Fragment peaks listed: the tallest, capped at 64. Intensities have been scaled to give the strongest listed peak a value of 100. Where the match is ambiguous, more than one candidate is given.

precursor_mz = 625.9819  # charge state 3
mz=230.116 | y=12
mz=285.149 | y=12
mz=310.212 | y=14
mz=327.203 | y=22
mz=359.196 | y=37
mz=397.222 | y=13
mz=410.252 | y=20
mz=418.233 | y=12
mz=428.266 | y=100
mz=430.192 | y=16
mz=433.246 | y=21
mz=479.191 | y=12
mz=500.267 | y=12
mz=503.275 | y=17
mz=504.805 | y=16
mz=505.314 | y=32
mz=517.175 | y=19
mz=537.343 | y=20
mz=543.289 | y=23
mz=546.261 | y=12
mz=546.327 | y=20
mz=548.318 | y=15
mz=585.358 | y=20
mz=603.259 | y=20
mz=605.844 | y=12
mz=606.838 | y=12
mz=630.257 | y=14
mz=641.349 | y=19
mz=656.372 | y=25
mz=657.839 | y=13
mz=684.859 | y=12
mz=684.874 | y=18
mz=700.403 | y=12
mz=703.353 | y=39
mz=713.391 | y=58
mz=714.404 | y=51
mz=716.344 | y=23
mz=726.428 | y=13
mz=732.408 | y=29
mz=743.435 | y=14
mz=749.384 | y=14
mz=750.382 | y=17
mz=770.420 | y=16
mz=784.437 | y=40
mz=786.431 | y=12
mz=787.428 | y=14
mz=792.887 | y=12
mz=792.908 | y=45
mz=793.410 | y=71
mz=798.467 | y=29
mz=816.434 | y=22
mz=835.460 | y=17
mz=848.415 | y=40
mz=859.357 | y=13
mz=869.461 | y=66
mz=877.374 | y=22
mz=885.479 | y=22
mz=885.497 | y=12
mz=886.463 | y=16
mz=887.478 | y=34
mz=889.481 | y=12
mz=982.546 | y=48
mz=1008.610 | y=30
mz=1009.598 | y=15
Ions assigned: y(14) 2+ isotope = 793.410 | y(7) = 869.461 | y(6)-H2O = 714.404 | y(8) = 982.546 | y(14) 2+ = 792.908 | y(15)-NH3 2+ = 848.415 | y(6) = 732.408 | b(8)-NH3 = 877.374 | y(4) = 433.246 | y(5) = 546.327 | y(11) 2+ = 641.349 | y(12) 2+ = 684.874 | y(9) 2+ = 548.318 | y(13) 2+ = 749.384 | y(10) 2+ = 605.844
Putative peptide: YQSESADLIHWLQSAK - 99%
Modifications: none
Calculated monoisotopic mass: 1874.9163 Da
Explained intensity: 32%
Bonds covered: 11 of 15
Protein: Nesprin-1 (SYNE1, Q8NF91)
Residues: 6800-6815
Species: Homo sapiens
Precursor neutral mass: 1874.924 Da
Order not fixed by the main ion series: Y1-Q2, Q13-K16

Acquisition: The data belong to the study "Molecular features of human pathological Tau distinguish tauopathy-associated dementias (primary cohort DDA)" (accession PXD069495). Taxonomy: Homo sapiens. Experimental condition: material: cerebral cortex; clinical group: chronic traumatic encephalopathy; extract: sarkosyl-insoluble fraction. The proteins were cleaved with trypsin. Instrument: timsTOF Pro.